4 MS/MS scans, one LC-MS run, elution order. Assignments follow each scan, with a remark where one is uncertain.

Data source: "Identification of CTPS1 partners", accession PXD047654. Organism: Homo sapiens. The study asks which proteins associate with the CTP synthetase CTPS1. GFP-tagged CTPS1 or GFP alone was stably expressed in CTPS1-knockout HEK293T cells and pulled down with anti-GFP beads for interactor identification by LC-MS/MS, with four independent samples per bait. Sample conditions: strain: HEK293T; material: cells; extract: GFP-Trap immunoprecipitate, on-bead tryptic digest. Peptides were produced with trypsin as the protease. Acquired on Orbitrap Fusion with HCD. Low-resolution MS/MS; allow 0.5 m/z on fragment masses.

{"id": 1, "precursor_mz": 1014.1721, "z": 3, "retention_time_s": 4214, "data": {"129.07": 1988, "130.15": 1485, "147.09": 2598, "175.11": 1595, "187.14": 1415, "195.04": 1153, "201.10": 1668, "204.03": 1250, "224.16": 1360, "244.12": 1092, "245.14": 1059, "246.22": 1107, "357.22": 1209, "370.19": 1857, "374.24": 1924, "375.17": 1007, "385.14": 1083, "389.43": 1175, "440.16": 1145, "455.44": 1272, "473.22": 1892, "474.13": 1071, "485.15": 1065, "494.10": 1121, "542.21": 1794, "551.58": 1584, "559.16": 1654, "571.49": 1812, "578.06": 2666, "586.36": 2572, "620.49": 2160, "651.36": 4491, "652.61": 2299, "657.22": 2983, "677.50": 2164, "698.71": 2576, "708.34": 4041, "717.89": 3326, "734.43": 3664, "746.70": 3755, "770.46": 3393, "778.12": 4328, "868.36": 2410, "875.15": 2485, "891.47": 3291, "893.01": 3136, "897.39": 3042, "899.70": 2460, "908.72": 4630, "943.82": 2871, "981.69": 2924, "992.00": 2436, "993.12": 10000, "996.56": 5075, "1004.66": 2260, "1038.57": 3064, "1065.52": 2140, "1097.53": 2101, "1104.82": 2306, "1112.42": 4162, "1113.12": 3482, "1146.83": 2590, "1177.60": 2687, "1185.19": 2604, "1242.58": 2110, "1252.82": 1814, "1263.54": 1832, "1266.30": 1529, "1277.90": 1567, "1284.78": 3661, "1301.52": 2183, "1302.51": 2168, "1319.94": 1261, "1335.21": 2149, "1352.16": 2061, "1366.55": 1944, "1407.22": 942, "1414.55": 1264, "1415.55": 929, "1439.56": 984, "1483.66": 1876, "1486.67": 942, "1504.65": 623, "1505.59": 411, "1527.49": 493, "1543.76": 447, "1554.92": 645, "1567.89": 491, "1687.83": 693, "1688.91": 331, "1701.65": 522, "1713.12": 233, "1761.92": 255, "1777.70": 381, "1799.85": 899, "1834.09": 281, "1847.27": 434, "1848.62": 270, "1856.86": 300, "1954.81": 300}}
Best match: unassigned
Neutral mass: 3039.494 Da

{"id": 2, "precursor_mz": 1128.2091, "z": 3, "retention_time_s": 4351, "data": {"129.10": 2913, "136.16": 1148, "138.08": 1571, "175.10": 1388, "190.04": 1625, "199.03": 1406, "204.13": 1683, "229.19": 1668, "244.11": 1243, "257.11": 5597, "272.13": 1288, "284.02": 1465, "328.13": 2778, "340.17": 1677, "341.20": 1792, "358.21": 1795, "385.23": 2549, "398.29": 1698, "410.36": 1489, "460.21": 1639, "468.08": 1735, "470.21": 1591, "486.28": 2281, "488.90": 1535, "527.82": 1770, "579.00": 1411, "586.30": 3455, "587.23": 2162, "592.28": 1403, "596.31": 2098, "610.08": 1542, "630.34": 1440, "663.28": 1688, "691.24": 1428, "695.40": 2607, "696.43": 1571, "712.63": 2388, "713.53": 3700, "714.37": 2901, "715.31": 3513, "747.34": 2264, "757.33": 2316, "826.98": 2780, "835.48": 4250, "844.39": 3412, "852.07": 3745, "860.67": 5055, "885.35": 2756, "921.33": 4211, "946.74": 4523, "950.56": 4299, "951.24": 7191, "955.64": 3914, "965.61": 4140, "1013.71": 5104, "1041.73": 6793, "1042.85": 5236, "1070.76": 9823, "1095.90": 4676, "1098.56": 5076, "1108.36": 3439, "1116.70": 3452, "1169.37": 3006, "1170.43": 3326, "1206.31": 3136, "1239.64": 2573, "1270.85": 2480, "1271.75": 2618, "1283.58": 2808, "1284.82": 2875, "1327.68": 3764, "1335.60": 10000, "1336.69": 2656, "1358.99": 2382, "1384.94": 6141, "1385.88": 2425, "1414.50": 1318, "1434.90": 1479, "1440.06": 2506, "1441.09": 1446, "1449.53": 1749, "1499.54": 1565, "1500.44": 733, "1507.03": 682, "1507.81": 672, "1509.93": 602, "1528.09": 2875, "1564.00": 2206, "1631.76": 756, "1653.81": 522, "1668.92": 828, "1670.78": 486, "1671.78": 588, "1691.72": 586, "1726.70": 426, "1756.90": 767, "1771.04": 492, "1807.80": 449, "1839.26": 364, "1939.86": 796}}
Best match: GAQAGTQVEEAEAEAVAVASGTAGGDDGGASGRPLPK at M+1
Assignment confidence: 90%
Formula: C138H225N43O56
Calculated mass: 3380.6080 Da
Intensity explained: 33%
Neutral mass: 3381.605 Da (M+1 peak)
Ions assigned: [(129.10, "b2"), (229.19, "a3"), (244.11, "y2"), (257.11, "b3"), (328.13, "b4"), (385.23, "b5"), (486.28, "b6"), (527.82, "y11^2"), (596.31, "b7-18"), (695.40, "b8-18"), (713.53, "b8"), (757.33, "y17^2"), (826.98, "y19-18^2"), (921.33, "y21^2"), (1070.76, "y24^2"), (1170.43, "y26^2"), (1206.31, "y27^2"), (1270.85, "y28^2"), (1283.58, "y14"), (1335.60, "y29^2"), (1384.94, "y30^2"), (1440.06, "y31-18^2"), (1499.54, "y32^2"), (1528.09, "y33^2"), (1670.78, "y19"), (1671.78, "y19 M+1")]

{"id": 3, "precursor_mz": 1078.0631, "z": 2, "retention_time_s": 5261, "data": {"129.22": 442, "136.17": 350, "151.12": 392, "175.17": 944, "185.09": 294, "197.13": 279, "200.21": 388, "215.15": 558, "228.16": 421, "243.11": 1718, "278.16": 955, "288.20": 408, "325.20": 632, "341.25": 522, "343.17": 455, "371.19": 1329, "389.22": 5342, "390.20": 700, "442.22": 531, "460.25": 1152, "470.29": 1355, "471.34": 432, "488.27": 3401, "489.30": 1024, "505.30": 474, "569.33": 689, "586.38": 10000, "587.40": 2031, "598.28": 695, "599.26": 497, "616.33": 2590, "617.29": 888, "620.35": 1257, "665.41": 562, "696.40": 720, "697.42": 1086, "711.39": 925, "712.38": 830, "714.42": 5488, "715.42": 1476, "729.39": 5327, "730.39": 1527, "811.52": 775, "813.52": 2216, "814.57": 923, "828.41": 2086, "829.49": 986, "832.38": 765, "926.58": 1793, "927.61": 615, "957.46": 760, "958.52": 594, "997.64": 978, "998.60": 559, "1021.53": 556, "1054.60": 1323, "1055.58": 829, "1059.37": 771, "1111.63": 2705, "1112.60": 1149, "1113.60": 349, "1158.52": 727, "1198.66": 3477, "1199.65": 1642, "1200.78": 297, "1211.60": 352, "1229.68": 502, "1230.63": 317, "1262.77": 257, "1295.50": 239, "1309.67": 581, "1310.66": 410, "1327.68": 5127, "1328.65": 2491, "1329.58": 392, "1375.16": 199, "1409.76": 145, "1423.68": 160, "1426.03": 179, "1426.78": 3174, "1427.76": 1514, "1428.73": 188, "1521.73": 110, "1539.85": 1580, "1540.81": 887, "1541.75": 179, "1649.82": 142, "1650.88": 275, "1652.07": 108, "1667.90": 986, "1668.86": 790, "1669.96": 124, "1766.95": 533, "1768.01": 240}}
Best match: GTNSSAVPLSQGQVVVSPPSSR at M+1
Assignment confidence: 95%
Formula: C90H152N28O33
Calculated mass: 2153.1077 Da
Intensity explained: 27%
Neutral mass: 2154.112 Da (M+1 peak)
Ions assigned: [(175.17, "y1"), (343.17, "b4-17"), (696.40, "b8-18"), (697.42, "b8-17"), (711.39, "y7-18"), (714.42, "b8"), (715.42, "b8 M+1"), (729.39, "y7"), (730.39, "y7 M+1"), (811.52, "y8-17"), (828.41, "y8"), (829.49, "y8 M+1"), (1327.68, "y13"), (1328.65, "y13 M+1")]

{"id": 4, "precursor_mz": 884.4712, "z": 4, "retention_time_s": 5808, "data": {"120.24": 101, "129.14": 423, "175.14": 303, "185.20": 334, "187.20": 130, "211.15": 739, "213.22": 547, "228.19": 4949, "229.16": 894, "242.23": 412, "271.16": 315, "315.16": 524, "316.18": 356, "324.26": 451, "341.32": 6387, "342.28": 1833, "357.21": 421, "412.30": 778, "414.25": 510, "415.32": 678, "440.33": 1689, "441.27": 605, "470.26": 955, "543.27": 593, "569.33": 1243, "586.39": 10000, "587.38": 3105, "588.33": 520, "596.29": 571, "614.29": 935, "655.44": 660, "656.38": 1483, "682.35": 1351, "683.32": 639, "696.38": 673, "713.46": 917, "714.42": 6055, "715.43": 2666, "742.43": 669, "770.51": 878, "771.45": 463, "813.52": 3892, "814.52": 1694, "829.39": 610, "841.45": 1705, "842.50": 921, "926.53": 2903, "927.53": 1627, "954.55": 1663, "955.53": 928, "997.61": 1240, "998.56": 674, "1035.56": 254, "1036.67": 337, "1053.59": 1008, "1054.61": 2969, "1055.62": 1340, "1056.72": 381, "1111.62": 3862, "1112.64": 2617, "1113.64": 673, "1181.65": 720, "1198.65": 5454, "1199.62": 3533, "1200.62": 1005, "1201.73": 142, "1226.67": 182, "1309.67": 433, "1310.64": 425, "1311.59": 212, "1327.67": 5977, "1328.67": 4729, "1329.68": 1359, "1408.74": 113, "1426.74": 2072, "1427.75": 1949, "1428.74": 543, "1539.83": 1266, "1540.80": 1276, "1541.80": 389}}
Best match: RLEGSDGGWM[Oxidation]VQFLEQSGLDLLLEALARLSGR at M+2
Assignment confidence: 60%
Neutral mass: 3533.856 Da (M+2 peak)
Ions assigned: [(129.14, "a1"), (175.14, "y1"), (242.23, "a2"), (414.25, "y4-18"), (415.32, "y4-17"), (543.27, "b5"), (656.38, "y12^2"), (770.51, "y14^2"), (954.55, "y9-18"), (955.53, "y9-18 M+1"), (997.61, "b18^2 or y27^3"), (1111.62, "b20^2"), (1181.65, "y11-17"), (1198.65, "y11"), (1199.62, "y11 M+1"), (1426.74, "y13"), (1427.75, "y13 M+1"), (1539.83, "y14"), (1540.80, "y14 M+1")]